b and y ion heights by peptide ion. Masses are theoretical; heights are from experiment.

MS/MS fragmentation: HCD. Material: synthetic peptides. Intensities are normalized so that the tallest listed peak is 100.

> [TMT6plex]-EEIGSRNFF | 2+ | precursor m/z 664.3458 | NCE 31
313.155 ... 16 = y2; 359.213 ... 58 = b1; 451.251 ... 100 = b6(2+); 488.255 ... 74 = b2; 508.272 ... 52 = b7(2+); 581.806 ... 97 = b8(2+); 601.339 ... 91 = b3; 658.361 ... 42 = b4; 727.352 ... 64 = y6; 745.393 ... 52 = b5;
840.436 ... 93 = y7; 969.479 ... 88 = y8

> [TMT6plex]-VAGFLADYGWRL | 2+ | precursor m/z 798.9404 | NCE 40
288.203 ... 8 = y2; 329.239 ... 62 = b1; 400.276 ... 29 = b2; 457.297 ... 27 = b3; 474.282 ... 3 = y3; 531.304 ... 8 = y4; 604.366 ... 48 = b4; 694.367 ... 100 = y5; 717.450 ... 25 = b5; 733.393 ... 1 = b11(2+);
788.487 ... 11 = b6; 809.394 ... 4 = y6; 880.431 ... 7 = y7; 903.514 ... 47 = b7; 993.515 ... 4 = y8; 1066.577 ... 7 = b8; 1123.599 ... 9 = b9; 1140.584 ... 2 = y9; 1197.605 ... 7 = y10; 1268.642 ... 15 = y11

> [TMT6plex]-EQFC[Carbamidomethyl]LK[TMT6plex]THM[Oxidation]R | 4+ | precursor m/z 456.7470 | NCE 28
175.119 ... 7 = y1; 230.110 ... 3 = y3(2+); 280.634 ... 6 = y4(2+); 306.511 ... 1 = y5(3+); 322.154 ... 6 = y2; 344.206 ... 6 = y6(3+); 359.213 ... 13 = b1; 397.549 ... 4 = y7(3+); 446.572 ... 9 = y8(3+); 459.263 ... 62 = y5(2+);
487.271 ... 100 = b2; 501.611 ... 6 = b8(3+); 515.805 ... 78 = y6(2+); 550.623 ... 1 = b9(3+); 560.261 ... 24 = y4; 595.820 ... 56 = y7(2+); 632.860 ... 15 = b6(2+); 634.340 ... 47 = b3; 669.355 ... 7 = y8(2+); 683.384 ... 9 = b7(2+);
794.370 ... 16 = b4

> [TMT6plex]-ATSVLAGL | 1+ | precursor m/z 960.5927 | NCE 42
132.102 ... 1 = y1; 189.123 ... 2 = y2; 260.160 ... 1 = y3; 301.207 ... 41 = b1; 402.255 ... 45 = b2; 489.287 ... 100 = b3; 588.355 ... 38 = b4; 701.440 ... 13 = b5; 772.477 ... 2 = b6

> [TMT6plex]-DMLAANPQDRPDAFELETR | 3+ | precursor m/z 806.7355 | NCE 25
175.119 ... 17 = y1; 276.167 ... 100 = y2; 345.197 ... 15 = b1; 405.209 ... 1 = y3; 476.238 ... 7 = b2; 518.293 ... 20 = y4; 539.264 ... 3 = y9(2+); 589.322 ... 11 = b3; 617.315 ... 66 = y10(2+); 660.359 ... 10 = b4;
671.343 ... 22 = b10(2+); 674.828 ... 2 = y11(2+); 731.396 ... 12 = b5; 777.383 ... 94 = b12(2+); 787.384 ... 13 = y13(2+); 794.404 ... 4 = y6; 812.901 ... 4 = b13(2+); 844.405 ... 5 = y14(2+); 845.439 ... 25 = b6; 865.441 ... 42 = y7;
879.924 ... 7 = y15(2+); 886.435 ... 5 = b14(2+); 915.442 ... 12 = y16(2+); 950.957 ... 36 = b15(2+); 971.984 ... 11 = y17(2+); 1007.499 ... 11 = b16(2+); 1037.505 ... 14 = y18(2+); 1070.550 ... 2 = b8; 1072.020 ... 92 = b17(2+); 1077.521 ... 15 = y9;
1122.544 ... 10 = b18(2+); 1185.577 ... 19 = b9

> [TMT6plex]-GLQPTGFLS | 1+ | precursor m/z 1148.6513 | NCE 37
219.134 ... 2 = y2; 287.192 ... 30 = b1; 400.276 ... 71 = b2; 528.334 ... 100 = b3; 621.324 ... 5 = y6; 625.387 ... 4 = b4; 726.435 ... 9 = b5; 783.456 ... 15 = b6; 930.525 ... 12 = b7; 1043.609 ... 3 = b8

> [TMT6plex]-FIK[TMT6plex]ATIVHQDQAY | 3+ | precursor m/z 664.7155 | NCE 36
182.081 ... 16 = y1; 253.118 ... 3 = y2; 377.239 ... 9 = b1; 424.294 ... 6 = b3(2+); 459.812 ... 8 = b4(2+); 490.323 ... 5 = b2; 510.336 ... 62 = b5(2+); 566.878 ... 94 = b6(2+); 616.413 ... 100 = b7(2+); 684.942 ... 16 = b8(2+);
748.971 ... 4 = b9(2+); 806.485 ... 7 = b10(2+); 1019.665 ... 2 = b5; 1132.749 ... 3 = b6; 1231.818 ... 5 = b7

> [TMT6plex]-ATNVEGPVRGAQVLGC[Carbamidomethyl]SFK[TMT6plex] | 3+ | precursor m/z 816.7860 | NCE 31
301.207 ... 14 = b1; 376.276 ... 57 = y1; 577.330 ... 14 = b9(2+); 615.366 ... 14 = b4; 705.389 ... 14 = b12(2+); 744.409 ... 57 = b5; 754.923 ... 14 = b13(2+); 770.407 ... 14 = y4; 801.430 ... 29 = b6; 811.465 ... 86 = b14(2+);
827.428 ... 43 = y5; 852.974 ... 100 = y14(2+); 917.496 ... 14 = y15(2+); 940.512 ... 14 = y6; 1024.051 ... 14 = y17(2+); 1074.575 ... 43 = y18(2+)

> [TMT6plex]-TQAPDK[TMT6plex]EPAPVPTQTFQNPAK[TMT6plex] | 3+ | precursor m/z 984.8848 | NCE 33
331.218 ... 7 = b1; 376.276 ... 21 = y1; 447.313 ... 3 = y2; 459.276 ... 9 = b2; 530.314 ... 16 = b3; 544.366 ... 63 = y3; 550.329 ... 6 = b6(2+); 614.851 ... 43 = b7(2+); 658.409 ... 24 = y4; 663.377 ... 11 = b8(2+);
680.875 ... 24 = y10(2+); 698.895 ... 79 = b9(2+); 742.393 ... 21 = b5; 747.422 ... 13 = b10(2+); 778.935 ... 7 = y12(2+); 786.467 ... 14 = y5; 796.956 ... 100 = b11(2+); 845.482 ... 2 = b12(2+); 862.980 ... 6 = y14(2+); 896.006 ... 6 = b13(2+);
933.536 ... 12 = y6; 960.036 ... 7 = b14(2+); 1010.559 ... 6 = b15(2+); 1034.583 ... 11 = y7; 1084.094 ... 6 = b16(2+); 1099.651 ... 3 = b6; 1106.130 ... 11 = y16(2+); 1148.123 ... 6 = b17(2+); 1162.642 ... 3 = y8; 1163.644 ... 1 = y17(2+);
1205.144 ... 10 = b18(2+); 1212.170 ... 8 = y18(2+); 1228.694 ... 10 = b7; 1247.689 ... 2 = y19(2+); 1263.689 ... 3 = y9; 1360.742 ... 31 = y10; 1396.784 ... 8 = b9; 1556.863 ... 6 = y12; 1592.905 ... 8 = b11; 1724.953 ... 3 = y14

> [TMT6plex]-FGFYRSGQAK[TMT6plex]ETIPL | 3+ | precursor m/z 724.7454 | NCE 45
229.155 ... 100 = y2; 377.239 ... 16 = b1; 434.260 ... 19 = b2; 450.750 ... 4 = b5(2+); 494.266 ... 1 = b6(2+); 522.777 ... 1 = b7(2+); 581.328 ... 28 = b3; 586.806 ... 2 = b8(2+); 622.325 ... 1 = b9(2+); 744.392 ... 8 = b4;
800.954 ... 3 = b10(2+); 865.475 ... 3 = b11(2+); 898.499 ... 1 = y14(2+); 900.493 ... 1 = b5; 987.525 ... 1 = b6; 1044.546 ... 2 = b7; 1172.605 ... 1 = b8; 1243.642 ... 4 = b9